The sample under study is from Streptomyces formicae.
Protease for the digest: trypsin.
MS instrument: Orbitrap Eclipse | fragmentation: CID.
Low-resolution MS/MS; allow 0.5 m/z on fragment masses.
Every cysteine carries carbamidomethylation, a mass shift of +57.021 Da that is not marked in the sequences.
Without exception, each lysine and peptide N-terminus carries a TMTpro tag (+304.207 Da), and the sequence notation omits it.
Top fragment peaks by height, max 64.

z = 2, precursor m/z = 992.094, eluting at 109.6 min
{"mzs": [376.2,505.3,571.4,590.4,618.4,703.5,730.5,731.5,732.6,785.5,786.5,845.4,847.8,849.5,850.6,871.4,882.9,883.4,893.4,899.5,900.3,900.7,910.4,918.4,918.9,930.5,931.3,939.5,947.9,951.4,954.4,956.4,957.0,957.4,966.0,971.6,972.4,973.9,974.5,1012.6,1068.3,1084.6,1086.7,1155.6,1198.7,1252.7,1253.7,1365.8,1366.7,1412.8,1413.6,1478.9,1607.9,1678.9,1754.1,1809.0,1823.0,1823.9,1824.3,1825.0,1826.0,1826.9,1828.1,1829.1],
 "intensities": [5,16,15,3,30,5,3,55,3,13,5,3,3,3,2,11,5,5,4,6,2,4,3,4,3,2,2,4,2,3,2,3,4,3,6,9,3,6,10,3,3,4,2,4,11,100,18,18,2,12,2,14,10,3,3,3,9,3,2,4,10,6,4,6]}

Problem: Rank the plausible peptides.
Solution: AELLPAIADVDAILVR (almost certain, 99%)

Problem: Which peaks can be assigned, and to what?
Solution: 1252.7: y12, 731.5: b4, 618.4: b3, 1365.8: y13, 1253.7: y12 isotope, 505.3: b2, 571.4: y5, 1478.9: y14, 785.5: y7, 1412.8: b11, 871.4: a6, 1198.7: b9, 1607.9: y15, 971.6: y9, 899.5: b6, 703.5: a4, 376.2: b1, 786.5: y7 isotope, 1084.6: y10, 1155.6: y11, 972.4: y9 isotope, 1809.0: b15, 1012.6: b7, 590.4: a3, 732.6: b4 isotope, 1366.7: y13 isotope

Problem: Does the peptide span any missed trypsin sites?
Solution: Zero.

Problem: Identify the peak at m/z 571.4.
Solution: It is y5 at m/z 571.4: the last 5 residues (AILVR), charge 1+.